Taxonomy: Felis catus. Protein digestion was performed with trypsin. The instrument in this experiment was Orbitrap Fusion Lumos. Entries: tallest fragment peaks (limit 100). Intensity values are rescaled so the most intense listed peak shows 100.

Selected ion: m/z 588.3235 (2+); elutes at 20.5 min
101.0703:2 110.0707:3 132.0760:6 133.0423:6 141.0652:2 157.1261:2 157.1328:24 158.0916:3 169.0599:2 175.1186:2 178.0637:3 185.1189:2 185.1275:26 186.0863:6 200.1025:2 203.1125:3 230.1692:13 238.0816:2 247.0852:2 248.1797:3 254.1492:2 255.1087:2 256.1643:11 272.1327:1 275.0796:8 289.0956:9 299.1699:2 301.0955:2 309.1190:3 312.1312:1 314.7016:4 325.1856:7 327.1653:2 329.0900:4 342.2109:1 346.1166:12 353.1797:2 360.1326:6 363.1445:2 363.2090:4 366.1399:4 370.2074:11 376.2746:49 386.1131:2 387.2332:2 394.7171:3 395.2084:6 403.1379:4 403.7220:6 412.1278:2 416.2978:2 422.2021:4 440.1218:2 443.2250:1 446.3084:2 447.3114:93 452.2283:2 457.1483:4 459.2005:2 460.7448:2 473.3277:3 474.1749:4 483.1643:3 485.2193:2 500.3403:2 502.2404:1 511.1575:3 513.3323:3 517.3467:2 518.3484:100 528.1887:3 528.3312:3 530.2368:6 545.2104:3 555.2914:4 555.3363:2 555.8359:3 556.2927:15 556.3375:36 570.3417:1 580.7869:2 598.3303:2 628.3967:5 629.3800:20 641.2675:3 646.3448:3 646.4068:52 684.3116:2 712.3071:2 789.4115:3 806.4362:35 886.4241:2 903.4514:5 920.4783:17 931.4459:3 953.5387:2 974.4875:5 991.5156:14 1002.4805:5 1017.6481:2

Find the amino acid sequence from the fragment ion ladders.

The precursor has m/z 588.3235 and charge 2+, which gives a neutral mass of 1174.632 Da.

y series, reading in from the C-terminus, initial value water plus a proton (19.018):
y1 376.2746: +357.2568 = K(+229.16)
y2 447.3114: +71.0368 = A
y3 518.3484: +71.0370 = A
y4 646.4068: +128.0584 = Q
y5 806.4362: +160.0294 = C(+57.02)
y6 920.4783: +114.0421 = N
y7 991.5156: +71.0373 = A
Spacing between the final y ion and MH+: 184.12 = a gap consistent with A + L/I

b ions: N-terminus first, starting mass one proton (1.007):
b2 185.1275: +184.1202 = a gap consistent with A + L/I
b3 256.1643: +71.0368 = A
b4 370.2074: +114.0431 = N
b5 530.2368: +160.0294 = C(+57.02)

Combined: {184.1202}ANC[+57.0215]QAAK[+229.1629]. These steps give only the mass of each gap.

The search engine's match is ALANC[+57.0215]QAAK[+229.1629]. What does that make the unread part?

AL accounts for the 184.1202 gap (calc. 184.121).
Peptide mass: 1174.633 Da (calculated).

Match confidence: 0.99
Peak labels:
518.3484 y(3)+
447.3114 y(2)+
646.4068 y(4)+
376.2746 y(1)+
806.4362 y(5)+
185.1275 b(2)+
157.1328 a(2)+
629.3800 y(4)-NH3+
920.4783 y(6)+
991.5156 y(7)+
230.1692 tag ion
346.1166 ANC[+57.0215] internal
256.1643 b(3)+
370.2074 b(4)+
289.0956 C[+57.0215]Q internal
275.0796 NC[+57.0215] internal
403.7220 y(5)++
395.2084 y(5)-NH3++
133.0423 imm C(cam)
530.2368 b(5)+
360.1326 C[+57.0215]QA internal
186.0863 AN internal
628.3967 y(4)-H2O+
903.4514 y(6)-NH3+
974.4875 y(7)-NH3+
403.1379 NC[+57.0215]Q internal
474.1749 ANC[+57.0215]Q internal
641.2675 b(6)-NH3+
789.4115 y(5)-NH3+
158.0916 AN-CO internal
247.0852 NC[+57.0215]-CO internal
452.2283 y(6)-NH3++
500.3403 y(3)-H2O+
353.1797 b(4)-NH3+
712.3071 b(7)-NH3+
299.1699 LAN internal
459.2005 LANC[+57.0215] internal
200.1025 QA internal
460.7448 y(6)++
101.0703 imm Q
342.2109 a(4)+
502.2404 a(5)+